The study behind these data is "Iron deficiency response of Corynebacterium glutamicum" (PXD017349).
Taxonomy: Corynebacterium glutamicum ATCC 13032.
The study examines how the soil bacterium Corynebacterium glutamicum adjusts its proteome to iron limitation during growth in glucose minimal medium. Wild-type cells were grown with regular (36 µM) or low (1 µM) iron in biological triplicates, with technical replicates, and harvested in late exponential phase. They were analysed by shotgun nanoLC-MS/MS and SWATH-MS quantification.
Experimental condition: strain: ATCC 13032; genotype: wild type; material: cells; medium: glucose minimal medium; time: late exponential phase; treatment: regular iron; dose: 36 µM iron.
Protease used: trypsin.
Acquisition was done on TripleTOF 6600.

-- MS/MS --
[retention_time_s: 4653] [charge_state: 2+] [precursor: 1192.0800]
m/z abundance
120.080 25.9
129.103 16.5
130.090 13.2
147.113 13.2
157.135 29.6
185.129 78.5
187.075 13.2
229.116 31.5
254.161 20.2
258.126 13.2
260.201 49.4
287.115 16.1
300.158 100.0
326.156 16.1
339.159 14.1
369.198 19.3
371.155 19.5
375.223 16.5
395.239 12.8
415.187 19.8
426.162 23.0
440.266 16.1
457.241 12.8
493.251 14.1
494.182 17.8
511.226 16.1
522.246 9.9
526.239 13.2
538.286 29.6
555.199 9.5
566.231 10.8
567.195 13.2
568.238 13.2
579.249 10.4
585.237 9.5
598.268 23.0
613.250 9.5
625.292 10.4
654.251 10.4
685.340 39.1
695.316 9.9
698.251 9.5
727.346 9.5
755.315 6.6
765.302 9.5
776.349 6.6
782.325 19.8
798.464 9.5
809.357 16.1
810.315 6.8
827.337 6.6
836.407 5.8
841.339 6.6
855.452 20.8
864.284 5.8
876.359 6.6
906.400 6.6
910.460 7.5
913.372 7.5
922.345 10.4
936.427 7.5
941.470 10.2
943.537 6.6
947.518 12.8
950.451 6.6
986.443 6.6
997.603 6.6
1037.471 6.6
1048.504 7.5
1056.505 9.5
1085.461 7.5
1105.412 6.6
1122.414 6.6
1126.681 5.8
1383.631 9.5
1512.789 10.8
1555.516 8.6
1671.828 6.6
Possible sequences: {"ALDALDNGTLNDNNSGLFYDLK": 0.90}
Calculated mass: 2382.1339 Da
Intensity explained: 34%
From protein: Alpha-1,4 glucan phosphorylase (Cgl1308, Q8NQW4)
Protein positions: 708-729
Neutral mass: 2382.145 Da
Order not shown by the fragments: A1-L2, A4-L5, D6-S15, G16-F18
Peak labels: b3 (300.158), b2 (185.129), y2 (260.201), a2 (157.135), y4 (538.286), imm F (120.080), y7 (855.452), int(DALD) (415.187), y1-H2O (129.103), y3 (375.223), y1 (147.113), y17²⁺ (950.451)